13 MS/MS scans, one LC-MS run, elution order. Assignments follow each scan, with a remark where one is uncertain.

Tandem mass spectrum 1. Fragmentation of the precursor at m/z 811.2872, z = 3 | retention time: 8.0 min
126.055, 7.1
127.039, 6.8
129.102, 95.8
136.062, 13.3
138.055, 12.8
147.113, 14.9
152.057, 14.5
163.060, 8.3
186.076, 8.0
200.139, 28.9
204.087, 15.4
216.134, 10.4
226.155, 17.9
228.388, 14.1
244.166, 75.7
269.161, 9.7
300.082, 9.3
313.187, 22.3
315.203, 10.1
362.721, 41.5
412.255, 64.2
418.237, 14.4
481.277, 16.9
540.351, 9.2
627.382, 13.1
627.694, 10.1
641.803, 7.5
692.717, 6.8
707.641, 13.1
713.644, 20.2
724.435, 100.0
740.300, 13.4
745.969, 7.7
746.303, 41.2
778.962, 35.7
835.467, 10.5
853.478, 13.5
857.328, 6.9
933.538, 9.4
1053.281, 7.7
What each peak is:
  724.435 y7
  129.102 y1-H2O
  244.166 y2
  412.255 y4
  362.721 y7++
  200.139 b2
  313.187 internal PSK
  226.155 y2-H2O
  481.277 internal PSKPA
  147.113 y1
  418.237 y8-H2O++
  853.478 y8
  627.382 y6
  835.467 y8-H2O
  216.134 internal SK
  315.203 y3
  269.161 b3-H3PO4
  540.351 y5
  1053.281 b9
Peptide matches:
- KAS(+79.97)SS(+79.97)DDSDDS(+79.97)DEEPSKPAPK	0.20
- KAS(+79.97)S(+79.97)SDDSDDS(+79.97)DEEPSKPAPK	0.20
- KAS(+79.97)SSDDS(+79.97)DDS(+79.97)DEEPSKPAPK	0.15
- KASS(+79.97)S(+79.97)DDSDDS(+79.97)DEEPSKPAPK	0.10
- something unlisted	0.35

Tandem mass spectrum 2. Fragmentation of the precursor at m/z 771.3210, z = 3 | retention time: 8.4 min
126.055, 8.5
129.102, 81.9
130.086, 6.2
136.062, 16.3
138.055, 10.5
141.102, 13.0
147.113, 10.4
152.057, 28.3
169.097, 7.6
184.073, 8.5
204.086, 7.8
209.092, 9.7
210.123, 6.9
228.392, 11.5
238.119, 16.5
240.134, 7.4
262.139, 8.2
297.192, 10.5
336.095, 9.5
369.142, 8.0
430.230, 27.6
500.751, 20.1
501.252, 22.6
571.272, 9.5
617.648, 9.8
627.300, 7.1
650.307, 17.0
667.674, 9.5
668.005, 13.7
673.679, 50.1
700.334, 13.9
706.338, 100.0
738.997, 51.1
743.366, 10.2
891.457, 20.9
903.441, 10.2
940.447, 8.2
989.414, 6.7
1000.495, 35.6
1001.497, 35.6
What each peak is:
  129.102 y1-H2O
  1000.495 y9
  1001.497 y9 M+1
  430.230 y4
  501.252 y9++ M+1
  500.751 y9++
  147.113 y1
  903.441 y8
  336.095 b3-H3PO4
  262.139 y2
  169.097 b2-H3PO4
  130.086 y1-NH3
Peptide matches:
- S(+79.97)VS(+79.97)PAKS(+79.97)TGEKPSEEKPADK	0.70
- S(+79.97)VS(+79.97)PAKST(+79.97)GEKPSEEKPADK	0.20
- something unlisted	0.10

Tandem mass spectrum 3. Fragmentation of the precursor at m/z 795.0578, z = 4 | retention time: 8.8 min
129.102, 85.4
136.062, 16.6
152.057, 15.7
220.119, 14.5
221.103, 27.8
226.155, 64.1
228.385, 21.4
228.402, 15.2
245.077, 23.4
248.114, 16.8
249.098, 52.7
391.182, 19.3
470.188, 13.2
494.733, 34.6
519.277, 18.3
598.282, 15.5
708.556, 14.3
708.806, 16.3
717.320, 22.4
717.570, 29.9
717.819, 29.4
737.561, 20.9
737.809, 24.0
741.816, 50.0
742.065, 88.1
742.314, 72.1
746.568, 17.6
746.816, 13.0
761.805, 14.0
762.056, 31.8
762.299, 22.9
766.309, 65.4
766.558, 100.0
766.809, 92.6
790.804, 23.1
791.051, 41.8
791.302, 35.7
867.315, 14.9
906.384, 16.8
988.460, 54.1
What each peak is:
  988.460 y8
  249.098 b2-NH3
  791.051 precursor-NH3++++ M+1
  791.302 precursor-NH3++++ M+2
  494.733 y8++
  245.077 y2-H2O
  790.804 precursor-NH3++++
  391.182 y3
  519.277 y4
  248.114 b2-H2O
Peptide matches:
- QHGSEGDS(+79.97)DRPPS(+79.97)TEGS(+79.97)PKPEQDKKED	0.15
- QHGS(+79.97)EGDS(+79.97)DRPPSTEGS(+79.97)PKPEQDKKED	0.10
- QHGS(+79.97)EGDSDRPPS(+79.97)TEGS(+79.97)PKPEQDKKED	0.10
- QHGSEGDS(+79.97)DRPPST(+79.97)EGS(+79.97)PKPEQDKKED	0.05
- something unlisted	0.60

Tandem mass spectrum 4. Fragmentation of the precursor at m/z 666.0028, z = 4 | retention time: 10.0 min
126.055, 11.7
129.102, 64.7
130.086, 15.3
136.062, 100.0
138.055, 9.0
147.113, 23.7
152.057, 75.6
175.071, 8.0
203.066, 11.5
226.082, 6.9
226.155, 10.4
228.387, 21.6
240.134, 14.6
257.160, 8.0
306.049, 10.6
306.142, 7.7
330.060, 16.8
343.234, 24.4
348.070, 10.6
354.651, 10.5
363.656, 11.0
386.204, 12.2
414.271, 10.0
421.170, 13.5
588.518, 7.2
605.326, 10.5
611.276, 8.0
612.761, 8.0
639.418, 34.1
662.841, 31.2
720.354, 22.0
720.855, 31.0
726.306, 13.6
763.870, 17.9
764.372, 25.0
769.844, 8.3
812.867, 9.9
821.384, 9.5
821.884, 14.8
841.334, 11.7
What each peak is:
  129.102 y1-H2O
  639.418 y6
  662.841 y12-H3PO4++
  720.855 y13-H3PO4++ M+1
  764.372 y14-H3PO4++ M+1
  343.234 y3
  147.113 y1
  720.354 y13-H3PO4++
  763.870 y14-H3PO4++
  130.086 y1-NH3
  821.884 y15-H3PO4++ M+1
  240.134 b2-NH3
  386.204 b3
  605.326 y11-H3PO4++
  414.271 y4
  821.384 y15-H3PO4++
  257.160 b2
Peptide matches:
- KQES(+79.97)S(+79.97)SDDSDDS(+79.97)EDEKPKAPVK	0.40
- KQES(+79.97)SS(+79.97)DDSDDS(+79.97)EDEKPKAPVK	0.35
- KQESS(+79.97)S(+79.97)DDSDDS(+79.97)EDEKPKAPVK	0.25

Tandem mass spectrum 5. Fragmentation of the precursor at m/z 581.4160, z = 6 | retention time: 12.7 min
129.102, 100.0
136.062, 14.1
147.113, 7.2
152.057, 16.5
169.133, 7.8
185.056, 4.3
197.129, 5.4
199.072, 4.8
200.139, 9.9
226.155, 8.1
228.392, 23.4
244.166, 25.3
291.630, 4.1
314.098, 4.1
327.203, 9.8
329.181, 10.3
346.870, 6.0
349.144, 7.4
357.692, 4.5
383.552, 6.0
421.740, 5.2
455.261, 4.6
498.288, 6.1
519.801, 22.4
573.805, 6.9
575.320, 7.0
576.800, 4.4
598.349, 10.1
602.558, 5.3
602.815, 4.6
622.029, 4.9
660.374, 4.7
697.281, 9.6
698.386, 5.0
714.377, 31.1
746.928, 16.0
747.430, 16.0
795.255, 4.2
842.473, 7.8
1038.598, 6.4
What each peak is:
  129.102 y1-H2O
  714.377 y7
  244.166 y2
  519.801 y10++
  747.430 y14++ M+1
  746.928 y14++
  329.181 b3
  598.349 y17+++
  200.139 b2
  327.203 y3-H2O
  226.155 y2-H2O
  842.473 y8
  169.133 internal PV-CO
  147.113 y1
  575.320 y11-NH3++
  1038.598 y10
  498.288 y14+++
  346.870 y10+++
  197.129 internal PV
  421.740 y8++
  698.386 y20+++
  622.029 y18+++
  455.261 internal PTKQ
  357.692 y7++
  795.255 b7-H3PO4
Peptide matches:
- KAES(+79.97)S(+79.97)DDSDS(+79.97)EDNATAKPTKQPVKPSNATPK	0.30
- KAES(+79.97)S(+79.97)DDS(+79.97)DSEDNATAKPTKQPVKPSNATPK	0.25
- KAES(+79.97)S(+79.97)DDSDSEDNAT(+79.97)AKPTKQPVKPSNATPK	0.10
- KAES(+79.97)SDDS(+79.97)DS(+79.97)EDNATAKPTKQPVKPSNATPK	0.05
- something unlisted	0.30

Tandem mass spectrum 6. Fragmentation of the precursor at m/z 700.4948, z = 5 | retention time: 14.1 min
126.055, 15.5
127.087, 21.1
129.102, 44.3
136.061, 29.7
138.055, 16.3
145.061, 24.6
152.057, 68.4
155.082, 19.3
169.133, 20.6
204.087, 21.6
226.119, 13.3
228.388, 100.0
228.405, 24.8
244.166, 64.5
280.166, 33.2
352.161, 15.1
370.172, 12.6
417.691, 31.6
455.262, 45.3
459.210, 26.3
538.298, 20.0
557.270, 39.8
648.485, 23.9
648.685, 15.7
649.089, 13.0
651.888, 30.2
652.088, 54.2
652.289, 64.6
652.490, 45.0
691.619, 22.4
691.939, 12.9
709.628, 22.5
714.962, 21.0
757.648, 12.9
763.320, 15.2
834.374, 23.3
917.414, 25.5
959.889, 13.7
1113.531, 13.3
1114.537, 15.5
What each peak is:
  244.166 y2
  455.262 y4
  129.102 y1-H2O
  557.270 y10-H3PO4++
  417.691 y7++
  459.210 y8-H3PO4++
  917.414 y8-H3PO4
  145.061 b2
  834.374 y7
  538.298 y5-H3PO4
  1114.537 y10-H3PO4 M+1
  763.320 y13++
  352.161 b5-H2O
  1113.531 y10-H3PO4
  226.119 internal PGA
  370.172 b5
Peptide matches:
- SGPGAANGNHDGHDDAKNQENEAPVT(+79.97)PTT(+79.97)PNPK selected as M+1	0.85
- something unlisted	0.15

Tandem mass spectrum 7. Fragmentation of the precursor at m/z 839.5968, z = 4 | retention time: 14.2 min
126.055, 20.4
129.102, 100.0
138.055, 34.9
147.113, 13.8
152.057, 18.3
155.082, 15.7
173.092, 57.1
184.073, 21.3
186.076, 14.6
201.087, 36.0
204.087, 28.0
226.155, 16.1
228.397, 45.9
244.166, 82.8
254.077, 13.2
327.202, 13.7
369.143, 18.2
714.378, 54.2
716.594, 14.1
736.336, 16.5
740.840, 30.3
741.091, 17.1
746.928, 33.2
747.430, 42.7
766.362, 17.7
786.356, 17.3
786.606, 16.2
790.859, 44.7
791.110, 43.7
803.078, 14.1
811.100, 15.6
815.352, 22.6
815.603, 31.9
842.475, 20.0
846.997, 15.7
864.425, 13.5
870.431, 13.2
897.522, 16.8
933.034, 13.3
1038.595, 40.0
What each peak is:
  129.102 y1-H2O
  244.166 y2
  173.092 a2
  714.378 y7
  747.430 y14++ M+1
  1038.595 y10
  201.087 b2
  746.928 y14++
  842.475 y8
  226.155 y2-H2O
  147.113 y1
  327.202 y3-H2O
Peptide matches:
- AESS(+79.97)DDS(+79.97)DS(+79.97)EDNATAKPTKQPVKPSNATPK	0.10
- AES(+79.97)S(+79.97)DDSDS(+79.97)EDNATAKPTKQPVKPSNATPK	0.10
- AES(+79.97)SDDS(+79.97)DS(+79.97)EDNATAKPTKQPVKPSNATPK	0.10
- AES(+79.97)S(+79.97)DDS(+79.97)DSEDNATAKPTKQPVKPSNATPK	0.05
- something unlisted	0.65

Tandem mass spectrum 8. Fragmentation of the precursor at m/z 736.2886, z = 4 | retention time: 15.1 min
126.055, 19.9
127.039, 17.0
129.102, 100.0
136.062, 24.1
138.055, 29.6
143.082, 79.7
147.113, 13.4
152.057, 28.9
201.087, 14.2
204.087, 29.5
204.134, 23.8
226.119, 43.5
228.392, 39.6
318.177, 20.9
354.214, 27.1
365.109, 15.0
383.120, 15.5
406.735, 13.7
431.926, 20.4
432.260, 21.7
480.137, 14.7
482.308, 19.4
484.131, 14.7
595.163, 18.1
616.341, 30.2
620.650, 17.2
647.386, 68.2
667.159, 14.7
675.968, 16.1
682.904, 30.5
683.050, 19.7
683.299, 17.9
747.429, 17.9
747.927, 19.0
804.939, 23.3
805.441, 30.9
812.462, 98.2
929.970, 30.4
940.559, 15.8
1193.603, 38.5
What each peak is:
  129.102 y1-H2O
  812.462 y8
  143.082 b2
  647.386 y12++
  805.441 y15++ M+1
  682.904 y13++
  616.341 y6
  354.214 internal PQK
  204.134 y2
  804.939 y15++
  432.260 y12+++ M+1
  318.177 y3
  431.926 y12+++
  482.308 internal PQKK
  747.927 y14++ M+1
  747.429 y14++
  940.559 y9
  406.735 y8++
  147.113 y1
Peptide matches:
- AAES(+79.97)S(+79.97)DDDS(+79.97)SEDEAPQKKPVAQVNGK	0.30
- AAES(+79.97)SDDDS(+79.97)S(+79.97)EDEAPQKKPVAQVNGK	0.20
- AAES(+79.97)S(+79.97)DDDSS(+79.97)EDEAPQKKPVAQVNGK	0.20
- AAESS(+79.97)DDDS(+79.97)S(+79.97)EDEAPQKKPVAQVNGK	0.20
- something unlisted	0.10

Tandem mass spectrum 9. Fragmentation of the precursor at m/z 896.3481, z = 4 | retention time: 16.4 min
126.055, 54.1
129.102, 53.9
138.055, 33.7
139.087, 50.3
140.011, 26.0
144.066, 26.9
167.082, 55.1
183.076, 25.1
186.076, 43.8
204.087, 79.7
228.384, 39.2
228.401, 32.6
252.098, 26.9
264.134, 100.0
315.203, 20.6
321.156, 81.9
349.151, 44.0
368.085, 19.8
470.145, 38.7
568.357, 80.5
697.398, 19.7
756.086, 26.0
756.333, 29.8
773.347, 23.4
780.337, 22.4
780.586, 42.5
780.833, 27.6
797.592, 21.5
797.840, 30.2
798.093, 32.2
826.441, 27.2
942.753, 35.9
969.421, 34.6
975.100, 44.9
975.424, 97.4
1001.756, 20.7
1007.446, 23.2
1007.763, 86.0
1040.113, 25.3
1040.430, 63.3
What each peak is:
  568.357 y5
  129.102 y1-H2O
  826.441 y7
  183.076 b2-H2O
  315.203 y3
  368.085 b3
  697.398 y6
Peptide matches:
- EAS(+79.97)PPPESETSEQKGDS(+79.97)QS(+79.97)AESEEEEPRPAK	0.05
- EAS(+79.97)PPPESETS(+79.97)EQKGDS(+79.97)QSAESEEEEPRPAK	0.05
- EAS(+79.97)PPPES(+79.97)ETSEQKGDS(+79.97)QSAESEEEEPRPAK	0.05
- EAS(+79.97)PPPESETSEQKGDS(+79.97)QSAES(+79.97)EEEEPRPAK	0.05
- something unlisted	0.80

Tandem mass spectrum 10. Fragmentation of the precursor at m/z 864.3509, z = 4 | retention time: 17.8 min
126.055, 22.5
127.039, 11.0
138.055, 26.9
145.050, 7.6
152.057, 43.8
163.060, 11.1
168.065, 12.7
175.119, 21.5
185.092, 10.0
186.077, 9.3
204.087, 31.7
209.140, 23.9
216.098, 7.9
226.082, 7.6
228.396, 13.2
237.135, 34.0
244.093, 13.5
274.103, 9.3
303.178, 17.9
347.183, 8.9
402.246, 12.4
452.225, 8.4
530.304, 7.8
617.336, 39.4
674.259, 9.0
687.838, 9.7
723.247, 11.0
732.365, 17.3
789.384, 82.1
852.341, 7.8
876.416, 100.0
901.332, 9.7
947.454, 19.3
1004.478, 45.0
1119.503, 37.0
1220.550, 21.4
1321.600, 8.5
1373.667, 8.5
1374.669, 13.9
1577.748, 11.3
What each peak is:
  876.416 y8
  789.384 y7
  1004.478 y10
  617.336 y5
  1119.503 y11
  237.135 b2
  209.140 a2
  175.119 y1
  1220.550 y12
  947.454 y9
  303.178 y2
  732.365 y6
  244.093 internal NE
  402.246 y3
  723.247 b12-H2O++
  185.092 internal PS
  901.332 b16-H2O++
  274.103 internal TDG
  347.183 b3-H2O
  1321.600 y13
  452.225 b4
  216.098 internal QS
  530.304 y4
  226.082 internal NE-H2O
Peptide matches:
- HVQSS(+79.97)SKS(+79.97)PSPT(+79.97)PSATANETTDGASGDSQVQR	0.15
- HVQSS(+79.97)SKSPS(+79.97)PT(+79.97)PSATANETTDGASGDSQVQR	0.15
- HVQSSSKS(+79.97)PSPT(+79.97)PS(+79.97)ATANETTDGASGDSQVQR	0.15
- HVQSSSKSPS(+79.97)PT(+79.97)PS(+79.97)ATANETTDGASGDSQVQR	0.10
- something unlisted	0.45

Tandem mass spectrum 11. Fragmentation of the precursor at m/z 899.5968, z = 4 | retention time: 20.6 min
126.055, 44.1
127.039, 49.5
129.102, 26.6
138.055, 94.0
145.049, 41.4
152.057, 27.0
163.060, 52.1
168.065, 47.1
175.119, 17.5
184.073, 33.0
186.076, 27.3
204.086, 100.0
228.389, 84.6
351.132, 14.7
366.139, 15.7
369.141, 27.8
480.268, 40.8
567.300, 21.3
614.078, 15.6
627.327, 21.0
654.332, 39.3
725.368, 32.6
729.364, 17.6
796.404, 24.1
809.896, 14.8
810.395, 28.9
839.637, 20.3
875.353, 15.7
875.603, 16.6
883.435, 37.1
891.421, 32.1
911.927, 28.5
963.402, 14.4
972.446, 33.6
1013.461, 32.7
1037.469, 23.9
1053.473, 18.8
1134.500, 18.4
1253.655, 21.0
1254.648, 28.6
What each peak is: -
Peptide matches: no peptide assigned

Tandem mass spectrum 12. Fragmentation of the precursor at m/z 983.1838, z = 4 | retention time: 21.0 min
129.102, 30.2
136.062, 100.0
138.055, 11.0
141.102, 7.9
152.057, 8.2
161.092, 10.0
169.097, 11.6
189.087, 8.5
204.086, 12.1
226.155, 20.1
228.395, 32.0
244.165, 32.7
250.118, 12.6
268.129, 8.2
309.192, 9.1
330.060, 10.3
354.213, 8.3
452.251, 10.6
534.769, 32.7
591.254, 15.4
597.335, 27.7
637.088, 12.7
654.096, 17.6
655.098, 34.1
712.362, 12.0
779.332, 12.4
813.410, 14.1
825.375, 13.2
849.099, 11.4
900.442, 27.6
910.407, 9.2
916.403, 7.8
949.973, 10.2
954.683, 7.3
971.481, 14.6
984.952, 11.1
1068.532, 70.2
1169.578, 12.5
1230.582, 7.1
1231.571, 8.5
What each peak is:
  1068.532 y11
  244.165 y2
  534.769 y11++
  129.102 y1-H2O
  597.335 y6
  900.442 y9
  226.155 y2-H2O
  591.254 internal PS(+79.97)TPK
  971.481 y10
  813.410 y8
  1169.578 y12
  779.332 b7
  712.362 y7
  452.251 internal KPPE
  161.092 a2
  189.087 b2
  354.213 y3-H2O
  268.129 b3-H2O
  1230.582 b11
Peptide matches:
- TSPS(+79.97)TPKPPEKPSS(+79.97)S(+79.97)PSTPQKSDTATPASTDGPAQPK	0.15
- TSPS(+79.97)TPKPPEKPS(+79.97)SS(+79.97)PSTPQKSDTATPASTDGPAQPK	0.15
- TSPS(+79.97)TPKPPEKPS(+79.97)SSPST(+79.97)PQKSDTATPASTDGPAQPK	0.05
- TSPS(+79.97)TPKPPEKPSS(+79.97)SPST(+79.97)PQKSDTATPASTDGPAQPK	0.05
- something unlisted	0.60

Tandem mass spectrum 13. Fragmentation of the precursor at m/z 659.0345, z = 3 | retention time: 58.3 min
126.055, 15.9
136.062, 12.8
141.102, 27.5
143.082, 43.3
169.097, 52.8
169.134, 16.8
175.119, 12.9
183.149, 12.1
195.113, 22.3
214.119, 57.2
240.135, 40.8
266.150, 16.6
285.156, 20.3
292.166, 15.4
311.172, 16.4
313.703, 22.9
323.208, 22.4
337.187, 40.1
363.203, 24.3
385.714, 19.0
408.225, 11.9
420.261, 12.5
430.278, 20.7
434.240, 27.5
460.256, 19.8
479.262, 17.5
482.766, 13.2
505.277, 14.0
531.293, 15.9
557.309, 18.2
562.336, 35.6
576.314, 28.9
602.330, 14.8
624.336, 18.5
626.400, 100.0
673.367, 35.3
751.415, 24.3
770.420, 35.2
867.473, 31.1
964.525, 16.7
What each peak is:
  169.097 b2
  240.135 b3
  337.187 b4
  434.240 b5
  141.102 a2
  363.203 internal APPP
  460.256 internal PPPAP
  266.150 internal APP
  531.293 b6
  292.166 internal PPP
  602.330 b7
  175.119 y1
Peptide matches:
- PAAPPPAPLRAPESPPRPR selected as M+1	0.65
- something unlisted	0.35

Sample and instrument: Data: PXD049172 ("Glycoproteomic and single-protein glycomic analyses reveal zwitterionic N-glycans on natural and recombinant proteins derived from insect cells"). The study's record names Spodoptera frugiperda and Trichoplusia ni. Qualitative glycoproteomic survey of the native N-glycoproteome of insect cell lines used for recombinant protein production, looking for non-human glycan features such as phosphorylcholine and glucuronic acid. Whole-cell tryptic digests were enriched for glycopeptides by ion-pairing HILIC, and individual fractions were analysed by LC-MS/MS. These runs are fractions of a single pooled Sf9 sample. Proteins were cut into peptides with trypsin. Spectrometer: Orbitrap Exploris 480.